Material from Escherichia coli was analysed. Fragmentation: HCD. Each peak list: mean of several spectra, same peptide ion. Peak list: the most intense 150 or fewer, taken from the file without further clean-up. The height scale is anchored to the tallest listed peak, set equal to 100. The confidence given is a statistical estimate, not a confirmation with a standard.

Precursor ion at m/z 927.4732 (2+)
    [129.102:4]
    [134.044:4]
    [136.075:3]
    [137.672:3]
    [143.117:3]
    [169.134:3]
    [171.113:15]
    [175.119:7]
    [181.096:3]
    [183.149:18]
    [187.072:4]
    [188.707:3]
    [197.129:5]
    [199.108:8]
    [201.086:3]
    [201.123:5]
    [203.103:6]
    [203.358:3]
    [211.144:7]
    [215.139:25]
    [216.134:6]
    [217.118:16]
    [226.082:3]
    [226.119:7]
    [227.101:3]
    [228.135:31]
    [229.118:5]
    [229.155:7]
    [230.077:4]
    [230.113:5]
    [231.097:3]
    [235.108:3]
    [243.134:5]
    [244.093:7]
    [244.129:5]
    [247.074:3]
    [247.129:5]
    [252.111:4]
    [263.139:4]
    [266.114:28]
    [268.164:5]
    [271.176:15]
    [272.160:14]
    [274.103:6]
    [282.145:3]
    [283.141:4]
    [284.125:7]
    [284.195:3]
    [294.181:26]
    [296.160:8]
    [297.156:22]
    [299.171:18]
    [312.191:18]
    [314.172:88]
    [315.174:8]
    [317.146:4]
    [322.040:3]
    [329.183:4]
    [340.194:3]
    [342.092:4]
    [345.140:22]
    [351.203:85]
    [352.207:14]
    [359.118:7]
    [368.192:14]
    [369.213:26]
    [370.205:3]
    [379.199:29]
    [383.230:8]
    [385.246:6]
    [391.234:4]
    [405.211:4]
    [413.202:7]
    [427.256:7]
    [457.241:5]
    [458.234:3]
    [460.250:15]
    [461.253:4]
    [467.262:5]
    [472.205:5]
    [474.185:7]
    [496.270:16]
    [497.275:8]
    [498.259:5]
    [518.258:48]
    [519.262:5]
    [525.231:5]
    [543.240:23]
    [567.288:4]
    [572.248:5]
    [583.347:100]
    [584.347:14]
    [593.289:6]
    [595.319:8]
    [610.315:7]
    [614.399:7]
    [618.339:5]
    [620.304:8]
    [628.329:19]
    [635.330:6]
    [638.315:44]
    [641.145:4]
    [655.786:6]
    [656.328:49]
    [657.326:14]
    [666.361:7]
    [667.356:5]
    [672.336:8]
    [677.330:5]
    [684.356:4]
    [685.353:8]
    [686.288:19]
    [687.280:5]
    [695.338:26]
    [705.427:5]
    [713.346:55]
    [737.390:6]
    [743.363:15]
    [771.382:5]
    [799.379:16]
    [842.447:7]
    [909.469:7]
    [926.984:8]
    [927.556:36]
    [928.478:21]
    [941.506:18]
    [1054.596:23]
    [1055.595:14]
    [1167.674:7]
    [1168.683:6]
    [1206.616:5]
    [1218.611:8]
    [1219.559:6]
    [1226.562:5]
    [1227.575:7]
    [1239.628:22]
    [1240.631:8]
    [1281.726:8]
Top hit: YAAEHN[Deamidated]IIVVAPDTSPR
Match probability: 90%
Modified residues: deamidation on N6
Monoisotopic mass: 1852.9319 Da
Bond coverage: 10 of 16
Source protein: S-formylglutathione hydrolase FrmB (frmB, P51025)
Species: Escherichia coli
Assigned peaks: 136.075 is imm(Y); 175.119 is y1+; 235.108 is b2+; 413.202 is y8-NH3++; 460.250 is y4+; 461.253 is y4+ isotope; 498.259 is b9-NH3++; 572.248 is b5+; 672.336 is y6+; 687.280 is b6+; 743.363 is y7+; 842.447 is y8+; 941.506 is y9+; 1054.596 is y10+; 1055.595 is y10+ isotope; 1167.674 is y11+; 1168.683 is y11+ isotope